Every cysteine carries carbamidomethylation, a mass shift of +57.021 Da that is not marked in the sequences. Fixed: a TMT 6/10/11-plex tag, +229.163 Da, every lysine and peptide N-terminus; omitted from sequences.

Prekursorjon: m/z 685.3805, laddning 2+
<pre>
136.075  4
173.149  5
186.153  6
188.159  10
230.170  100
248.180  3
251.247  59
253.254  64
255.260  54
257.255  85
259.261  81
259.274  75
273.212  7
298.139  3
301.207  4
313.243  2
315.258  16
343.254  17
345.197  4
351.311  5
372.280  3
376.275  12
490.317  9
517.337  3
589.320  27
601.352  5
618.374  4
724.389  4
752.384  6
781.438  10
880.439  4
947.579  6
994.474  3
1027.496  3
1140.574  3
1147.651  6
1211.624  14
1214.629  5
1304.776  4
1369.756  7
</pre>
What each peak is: 230.170 tag ion, 589.320 b3, 343.254 b1, 315.258 a1, 376.275 y1, 781.438 y4, 490.317 y2, 1369.756 p, 752.384 b4, 601.352 y3-NH3, 618.374 y3, 880.439 b5, 136.075 immonium Y, 724.389 a4, 1027.496 y6
Call: LMDYQNK (prob. 99%)
Modified residues: only the fixed ones; Calculated monoisotopic mass: 1368.7477 Da; Mass error: -0.9 ppm; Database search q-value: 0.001; Source protein: Ferritin (MGAL_10B059733, A0A8B6CCH6); Protein positions: 67-73; Observed mass: 1368.746 Da; Order not shown by the fragments: M2-D3

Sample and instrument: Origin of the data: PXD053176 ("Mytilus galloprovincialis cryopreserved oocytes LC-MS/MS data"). Species: Mytilus galloprovincialis. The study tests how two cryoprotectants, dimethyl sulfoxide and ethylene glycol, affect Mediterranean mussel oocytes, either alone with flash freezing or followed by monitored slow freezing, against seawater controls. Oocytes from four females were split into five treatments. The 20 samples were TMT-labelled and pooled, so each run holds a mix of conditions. The sample: material: oocytes; multiplexed conditions: seawater control, DMSO 1.5 M, ethylene glycol 1.5 M, each cryoprotectant with flash freezing or monitored slow freezing; fraction: 5. Proteins were proteolysed with trypsin. What were the spectra measured on? LTQ Orbitrap Elite.